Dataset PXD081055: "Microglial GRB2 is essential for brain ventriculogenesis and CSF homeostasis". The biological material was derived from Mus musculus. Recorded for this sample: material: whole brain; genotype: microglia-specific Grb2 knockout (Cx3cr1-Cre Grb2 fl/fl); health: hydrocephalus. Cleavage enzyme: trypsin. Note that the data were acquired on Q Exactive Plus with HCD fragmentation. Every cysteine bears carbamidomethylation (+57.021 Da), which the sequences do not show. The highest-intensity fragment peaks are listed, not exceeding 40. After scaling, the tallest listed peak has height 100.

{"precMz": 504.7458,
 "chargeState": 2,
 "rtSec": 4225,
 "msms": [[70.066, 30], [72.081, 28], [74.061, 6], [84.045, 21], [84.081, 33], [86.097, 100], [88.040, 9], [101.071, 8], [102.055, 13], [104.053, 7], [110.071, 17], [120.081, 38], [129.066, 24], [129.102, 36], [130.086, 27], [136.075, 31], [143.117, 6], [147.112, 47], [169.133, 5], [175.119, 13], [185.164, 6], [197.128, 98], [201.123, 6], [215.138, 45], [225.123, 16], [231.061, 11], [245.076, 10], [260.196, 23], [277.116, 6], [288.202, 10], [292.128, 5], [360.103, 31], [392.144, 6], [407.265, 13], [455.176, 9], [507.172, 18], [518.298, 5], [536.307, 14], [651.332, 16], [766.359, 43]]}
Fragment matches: 84.045 immonium E-H2O, 84.081 immonium K-NH3, 86.097 immonium L/I, 88.040 immonium D, 102.055 a(1), 120.081 immonium F, 129.102 y(1)-H2O, 130.086 y(1)-NH3, 147.112 y(1), 215.138 a(2), 225.123 b(2)-H2O, 231.061 int DD, 245.076 int DE, 260.196 y(2), 277.116 int EF, 360.103 int DDE, 392.144 int DEF, 407.265 y(3), 455.176 b(4)-H2O, 507.172 int DDEF, 518.298 y(4)-H2O, 536.307 y(4), 651.332 y(5), 766.359 y(6)
Sequence: EIDDEFIK (99%)
Modified residues: none
Formula: C45H69N9O17
Precursor mass error: -4.1 ppm
Explained intensity: 66%
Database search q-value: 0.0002
From protein: Atlastin-1 (Atl1, Q8BH66)
Protein positions: 288-295
Measured neutral mass: 1007.477 Da